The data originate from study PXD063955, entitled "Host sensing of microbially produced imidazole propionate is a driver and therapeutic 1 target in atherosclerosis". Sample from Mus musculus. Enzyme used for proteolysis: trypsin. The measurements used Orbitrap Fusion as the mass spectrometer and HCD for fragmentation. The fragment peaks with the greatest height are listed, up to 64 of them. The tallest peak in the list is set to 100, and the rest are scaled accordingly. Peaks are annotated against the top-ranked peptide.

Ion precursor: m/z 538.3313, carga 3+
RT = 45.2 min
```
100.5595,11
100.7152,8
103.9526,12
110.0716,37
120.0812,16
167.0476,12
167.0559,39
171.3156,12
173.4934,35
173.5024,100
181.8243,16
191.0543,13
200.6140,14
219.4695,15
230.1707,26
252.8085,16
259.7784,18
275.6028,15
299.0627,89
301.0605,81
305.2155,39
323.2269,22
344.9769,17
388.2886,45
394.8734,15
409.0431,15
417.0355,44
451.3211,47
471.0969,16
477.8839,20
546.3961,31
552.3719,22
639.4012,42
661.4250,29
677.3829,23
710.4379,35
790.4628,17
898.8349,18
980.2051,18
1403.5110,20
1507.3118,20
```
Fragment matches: 305.22: whole tag | 451.32: y1 | 546.40: b2 | 552.37: y2 | 639.40: y3 | 661.43: b3 | 710.44: y4 | 790.46: b4
Candidate: LK[TMTpro]DELASTK[TMTpro] - 99%
Elemental formula: C59[13C]14H127N13[15N]4O22
Error: +1.7 ppm
Explained intensity: 23%
Bonds covered: 7 of 8
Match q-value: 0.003
Taxon: Mus musculus
Neutral mass: 1611.972 Da